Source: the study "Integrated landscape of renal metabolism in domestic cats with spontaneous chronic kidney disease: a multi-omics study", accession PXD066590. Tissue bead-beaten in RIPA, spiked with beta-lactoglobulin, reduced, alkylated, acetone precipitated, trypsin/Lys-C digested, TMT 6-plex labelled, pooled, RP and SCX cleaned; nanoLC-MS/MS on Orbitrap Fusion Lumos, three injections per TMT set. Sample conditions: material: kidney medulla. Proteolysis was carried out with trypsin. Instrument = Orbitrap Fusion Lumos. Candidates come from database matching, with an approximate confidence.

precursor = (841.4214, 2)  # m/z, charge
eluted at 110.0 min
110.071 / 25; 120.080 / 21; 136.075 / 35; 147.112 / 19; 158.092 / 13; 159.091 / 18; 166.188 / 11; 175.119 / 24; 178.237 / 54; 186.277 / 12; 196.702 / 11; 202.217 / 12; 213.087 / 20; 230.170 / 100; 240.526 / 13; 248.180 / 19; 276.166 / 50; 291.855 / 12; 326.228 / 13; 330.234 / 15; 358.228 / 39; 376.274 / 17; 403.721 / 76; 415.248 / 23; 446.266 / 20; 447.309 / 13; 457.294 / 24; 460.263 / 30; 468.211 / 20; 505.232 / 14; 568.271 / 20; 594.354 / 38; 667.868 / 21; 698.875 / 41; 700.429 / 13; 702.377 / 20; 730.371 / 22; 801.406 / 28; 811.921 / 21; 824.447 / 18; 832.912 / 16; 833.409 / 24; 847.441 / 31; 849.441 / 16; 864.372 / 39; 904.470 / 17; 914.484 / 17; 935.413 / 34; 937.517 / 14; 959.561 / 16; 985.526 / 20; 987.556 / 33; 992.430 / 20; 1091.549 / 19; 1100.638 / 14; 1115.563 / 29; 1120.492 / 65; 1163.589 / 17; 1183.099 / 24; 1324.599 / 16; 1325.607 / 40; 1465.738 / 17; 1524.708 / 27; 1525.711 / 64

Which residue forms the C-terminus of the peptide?
That is arginine (R).

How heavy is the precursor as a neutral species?
1680.828 Da, calculated as (m/z − 1.00728) × 2.

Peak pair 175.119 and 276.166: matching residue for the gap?
Gap: 101.047 | Match: threonine (T) | Residue mass: 101.048

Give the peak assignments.
175.119 = y1 +R, 276.166 = y2 +T, 568.271 = y4 +YE, 358.228 = b1 +[TMT6plex]-Q, 415.248 = b2 +G, 730.371 = b4 +WE, 801.406 = b5 +A, 914.484 = b6 +L, 985.526 = b7 +A, 158.092 = y1-NH3, 330.234 = a1, 702.377 = a4, 832.912 = p-NH3++, 136.075 = immonium Y, 159.091 = immonium W, 230.170 = intact tag, 833.409 = p-NH3++ isotope

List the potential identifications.
[TMT6plex]-QGWEALAEYETR - 99%

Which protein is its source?
Periplakin (PPL, A0ABI7WEE3), residues 638 to 649.